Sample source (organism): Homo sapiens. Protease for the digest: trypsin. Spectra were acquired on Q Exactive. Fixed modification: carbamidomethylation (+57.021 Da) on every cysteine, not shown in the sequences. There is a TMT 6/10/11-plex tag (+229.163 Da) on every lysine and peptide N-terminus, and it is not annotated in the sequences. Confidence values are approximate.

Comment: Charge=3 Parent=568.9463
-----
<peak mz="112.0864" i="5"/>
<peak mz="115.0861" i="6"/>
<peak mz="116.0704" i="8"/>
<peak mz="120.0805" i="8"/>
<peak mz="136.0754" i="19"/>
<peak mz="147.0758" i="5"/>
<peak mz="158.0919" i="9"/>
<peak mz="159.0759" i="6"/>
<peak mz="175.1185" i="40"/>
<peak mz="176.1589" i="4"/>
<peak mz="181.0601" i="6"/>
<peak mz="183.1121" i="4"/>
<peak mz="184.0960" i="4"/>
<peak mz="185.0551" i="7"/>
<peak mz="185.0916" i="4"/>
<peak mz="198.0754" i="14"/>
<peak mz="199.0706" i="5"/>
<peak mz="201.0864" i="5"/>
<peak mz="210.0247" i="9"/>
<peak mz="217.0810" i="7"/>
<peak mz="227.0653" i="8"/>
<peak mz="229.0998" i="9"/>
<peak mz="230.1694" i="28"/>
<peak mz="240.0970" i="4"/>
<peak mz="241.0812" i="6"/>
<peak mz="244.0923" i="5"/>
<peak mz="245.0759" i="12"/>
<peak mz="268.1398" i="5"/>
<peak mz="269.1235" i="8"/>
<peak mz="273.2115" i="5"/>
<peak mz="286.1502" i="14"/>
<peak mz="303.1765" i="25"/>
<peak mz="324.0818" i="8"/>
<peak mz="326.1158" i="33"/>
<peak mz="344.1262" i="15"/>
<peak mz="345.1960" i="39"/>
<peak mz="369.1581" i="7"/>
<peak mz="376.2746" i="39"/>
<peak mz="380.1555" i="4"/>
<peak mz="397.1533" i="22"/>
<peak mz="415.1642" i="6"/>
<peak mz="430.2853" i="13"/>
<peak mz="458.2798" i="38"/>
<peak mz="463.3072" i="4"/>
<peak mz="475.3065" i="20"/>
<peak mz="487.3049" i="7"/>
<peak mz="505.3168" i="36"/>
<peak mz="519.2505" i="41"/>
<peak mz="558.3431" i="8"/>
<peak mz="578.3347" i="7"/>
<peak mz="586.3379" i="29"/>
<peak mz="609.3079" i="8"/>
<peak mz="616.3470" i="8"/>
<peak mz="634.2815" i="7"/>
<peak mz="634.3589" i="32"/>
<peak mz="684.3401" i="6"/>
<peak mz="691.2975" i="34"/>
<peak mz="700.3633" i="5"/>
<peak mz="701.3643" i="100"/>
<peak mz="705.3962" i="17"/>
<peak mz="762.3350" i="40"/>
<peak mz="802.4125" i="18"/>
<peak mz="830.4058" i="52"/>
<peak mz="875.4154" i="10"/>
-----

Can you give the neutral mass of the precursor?
By the relation M = (m/z − 1.00728) × 3, M is 1703.817 Da.

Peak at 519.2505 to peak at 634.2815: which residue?
The spacing comes out at 115.0310. That corresponds to asparagine (N) with deamidation, residue mass 115.0269.

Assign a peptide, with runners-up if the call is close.
- DLQDELAGN[Deamidated]SEQR [0.99]

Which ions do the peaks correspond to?
immonium R-NH3: 112.09
y1-NH3: 158.09
y1: 175.12
int. SE-H2O: 199.07
int. SE: 217.08
int. DE-H2O: 227.07
cleaved tag: 230.17
int. QD: 244.09
int. DE: 245.08
y2-NH3: 286.15
y2: 303.18
b1: 345.20
a2: 430.29
b2: 458.28
y4: 519.25
a3: 558.34
b3: 586.34
y5: 634.28
b4-NH3: 684.34
y6: 691.30
b4: 701.36
y7: 762.34
a5: 802.41
b5: 830.41
y8: 875.42